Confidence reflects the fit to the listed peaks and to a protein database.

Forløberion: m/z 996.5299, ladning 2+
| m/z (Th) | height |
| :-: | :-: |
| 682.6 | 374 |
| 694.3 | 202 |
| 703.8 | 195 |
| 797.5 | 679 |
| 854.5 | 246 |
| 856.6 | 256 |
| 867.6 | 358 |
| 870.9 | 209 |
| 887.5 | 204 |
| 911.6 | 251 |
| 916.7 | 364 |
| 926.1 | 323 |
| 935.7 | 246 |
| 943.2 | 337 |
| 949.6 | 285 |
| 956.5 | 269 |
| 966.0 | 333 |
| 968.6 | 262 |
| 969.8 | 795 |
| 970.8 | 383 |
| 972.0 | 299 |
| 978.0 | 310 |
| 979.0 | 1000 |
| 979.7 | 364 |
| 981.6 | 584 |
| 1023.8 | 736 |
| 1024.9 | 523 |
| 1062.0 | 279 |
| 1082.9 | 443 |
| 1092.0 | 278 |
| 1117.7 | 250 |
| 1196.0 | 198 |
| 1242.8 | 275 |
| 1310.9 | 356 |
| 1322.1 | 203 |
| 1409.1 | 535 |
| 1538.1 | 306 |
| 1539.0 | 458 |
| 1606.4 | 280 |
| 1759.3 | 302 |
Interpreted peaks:
- y6, 682.6
- y7, 797.5
- y9, 1023.8
- y12, 1322.1
- y13, 1409.1
- y14, 1538.1
- b8, 856.6
- b9, 969.8
- b10, 1082.9
- b11, 1196.0
- b12, 1310.9
- b16, 1759.3
- b9 iso1, 970.8
- y9 iso1, 1024.9
Assignment: LVEIESGQILIDGYDISK (99%)
Modifications: none; Mass error: -0.5 ppm; Matched intensity: 42%; Bond coverage: 9 of 17; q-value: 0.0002; Precursor neutral mass: 1991.045 Da

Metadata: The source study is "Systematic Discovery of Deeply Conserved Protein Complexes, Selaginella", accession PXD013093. Biological source: Selaginella moellendorffii. Conditions of this sample: run type: fraction series; material: green tissue; extract: native protein extract, size exclusion chromatography; fraction: SEC fraction 03. Peptides were generated by digestion with trypsin. Measurements were performed with Orbitrap Fusion Lumos as the instrument. Fragments were measured at unit resolution, so match them within 0.5 m/z.